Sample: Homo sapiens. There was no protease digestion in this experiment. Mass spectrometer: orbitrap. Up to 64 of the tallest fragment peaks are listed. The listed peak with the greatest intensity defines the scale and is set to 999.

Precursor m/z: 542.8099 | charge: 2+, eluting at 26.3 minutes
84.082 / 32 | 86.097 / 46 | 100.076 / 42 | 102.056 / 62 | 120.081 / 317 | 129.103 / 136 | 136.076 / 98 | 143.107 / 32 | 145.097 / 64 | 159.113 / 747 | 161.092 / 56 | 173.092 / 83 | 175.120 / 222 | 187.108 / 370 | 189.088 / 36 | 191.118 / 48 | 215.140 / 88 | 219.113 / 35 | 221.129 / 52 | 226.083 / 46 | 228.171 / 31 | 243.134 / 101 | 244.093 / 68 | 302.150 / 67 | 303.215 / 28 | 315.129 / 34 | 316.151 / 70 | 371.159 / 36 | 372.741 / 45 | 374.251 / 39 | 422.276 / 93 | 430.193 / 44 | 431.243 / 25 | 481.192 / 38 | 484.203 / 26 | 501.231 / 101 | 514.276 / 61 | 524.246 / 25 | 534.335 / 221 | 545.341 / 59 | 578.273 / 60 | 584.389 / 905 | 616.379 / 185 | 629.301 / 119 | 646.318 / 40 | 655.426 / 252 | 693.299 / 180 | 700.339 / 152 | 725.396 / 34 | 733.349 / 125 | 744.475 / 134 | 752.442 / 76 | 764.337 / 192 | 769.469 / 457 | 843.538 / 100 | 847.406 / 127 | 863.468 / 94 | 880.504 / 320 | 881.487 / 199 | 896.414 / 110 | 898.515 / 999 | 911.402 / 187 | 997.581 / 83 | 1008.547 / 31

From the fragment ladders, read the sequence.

Converting the precursor at m/z 542.8099 (2+) to neutral mass gives 1083.605 Da.

y ladder from the C-terminus, baseline water + proton = 19.018:
y1 175.120: +156.102 = R
y2 303.215: +128.095 = K
y3 374.251: +71.036 = A
y5 584.389: +210.138 = a gap (could be L/I + P, in either order)
y6 655.426: +71.037 = A
y7 769.469: +114.043 = N
y8 898.515: +129.046 = E
y9 997.581: +99.066 = V
How far from the last y ion to MH+? 87.03 = S

Start at 1.007 (a proton) and follow the b series from the N-terminus:
b2 187.108: +186.101 = a gap (could be S + V, in either order)
b3 316.151: +129.043 = E
b4 430.193: +114.042 = N
b5 501.231: +71.038 = A

From these steps alone: SVENA{210.138}AKR.

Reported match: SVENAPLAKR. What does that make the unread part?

210.138: PL, 210.137 by calculation
The whole peptide comes to 1083.604 Da, against 1083.605 measured.

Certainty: high
What each peak is:
84.082,immonium K-17
86.097,immonium L/I
102.056,immonium E
159.113,a2
175.120,y1
187.108,b2
226.083,int EN-18
244.093,int EN
303.215,y2
315.129,int ENA
316.151,b3
374.251,y3
430.193,b4
484.203,b5-17
501.231,b5
584.389,y5
655.426,y6
752.442,y7-17
769.469,y7
880.504,y8-18
881.487,y8-17
898.515,y8
997.581,y9
Looks chimeric with: EIVKAIKER (2+, m/z 543.34): b2 243.134, y4 545.341, y5 616.379, y6 744.475, y7 843.538